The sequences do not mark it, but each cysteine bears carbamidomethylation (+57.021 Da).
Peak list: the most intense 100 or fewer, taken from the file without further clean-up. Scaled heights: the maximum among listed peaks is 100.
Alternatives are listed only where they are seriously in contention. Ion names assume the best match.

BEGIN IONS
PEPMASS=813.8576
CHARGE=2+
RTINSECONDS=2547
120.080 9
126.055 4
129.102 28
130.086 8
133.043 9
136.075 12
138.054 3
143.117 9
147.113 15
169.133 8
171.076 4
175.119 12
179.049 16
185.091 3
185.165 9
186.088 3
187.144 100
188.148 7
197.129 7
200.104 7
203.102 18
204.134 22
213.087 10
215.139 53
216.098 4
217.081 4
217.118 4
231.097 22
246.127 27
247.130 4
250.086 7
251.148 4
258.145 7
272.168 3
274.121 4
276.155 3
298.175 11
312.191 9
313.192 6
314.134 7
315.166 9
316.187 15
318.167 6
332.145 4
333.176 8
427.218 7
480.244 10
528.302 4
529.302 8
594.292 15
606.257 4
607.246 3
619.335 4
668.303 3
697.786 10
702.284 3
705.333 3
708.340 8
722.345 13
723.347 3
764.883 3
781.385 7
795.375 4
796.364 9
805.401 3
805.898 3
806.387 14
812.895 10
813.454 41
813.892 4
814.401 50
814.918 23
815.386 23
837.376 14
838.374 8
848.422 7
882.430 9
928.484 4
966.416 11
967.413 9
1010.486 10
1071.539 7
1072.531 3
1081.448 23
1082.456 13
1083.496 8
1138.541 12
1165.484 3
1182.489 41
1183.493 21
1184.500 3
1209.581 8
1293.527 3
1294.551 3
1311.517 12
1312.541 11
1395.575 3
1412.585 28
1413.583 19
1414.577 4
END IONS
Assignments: 147.113 y1+ +K | 204.134 y2+ +G | 333.176 y3+ +E | 480.244 y4+ +F | 594.292 y5+ +N | 722.345 y6+ +Q | 837.376 y7+ +D | 966.416 y8+ +E | 1081.448 y9+ +D | 1182.489 y10+ +T | 1311.517 y11+ +E | 1412.585 y12+ +T | 215.139 b2+ +TL | 316.187 b3+ +T | 1294.551 b11+ | 129.102 y1-H2O+ | 130.086 y1-NH3+ | 315.166 y3-H2O+ | 1293.527 y11-H2O+ | 1395.575 y12-NH3+ | 697.786 y12-H2O++ | 197.129 b2-H2O+ | 298.175 b3-H2O+ | 427.218 b4-H2O+ | 187.144 a2+ | 203.102 int TE-CO | 213.087 int TE-H2O | 217.081 int TD | 231.097 int TE | 314.134 int TET-H2O | 332.145 int TET | 120.080 Imm-F | 188.148 a2+ M+1 | 723.347 y6+ M+1 | 838.374 y7+ M+1 | 967.413 y8+ M+1 | 1082.456 y9+ M+1 | 1183.493 y10+ M+1 | 1184.500 y10+ M+2 | 1413.583 y12+ M+1 | 1414.577 y12+ M+2
Candidates, best first: {"TLTETDEDQNFEGK": 0.99}
PTMs: none
Formula: C67H103N17O30
Calculated mass: 1625.7057 Da
Mass error: -3.1 ppm
Source protein: Uncharacterized protein (GL50803_005437, A8B3J9)
Position in protein: 704-717
Taxon: Giardia intestinalis
Measured neutral mass: 1625.701 Da
Order not fixed by the main ion series: T1-L2

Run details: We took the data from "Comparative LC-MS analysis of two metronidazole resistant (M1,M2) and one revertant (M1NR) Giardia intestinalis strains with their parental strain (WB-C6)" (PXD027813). Sample origin: Giardia lamblia ATCC 50803. Sample details: material: trophozoite cells; medium: TYI-S-33; strain: WB-C6; genotype: parental, metronidazole sensitive. Enzymatic digestion was performed using trypsin. For these measurements the instrument was Q Exactive Plus and fragmentation was done by HCD.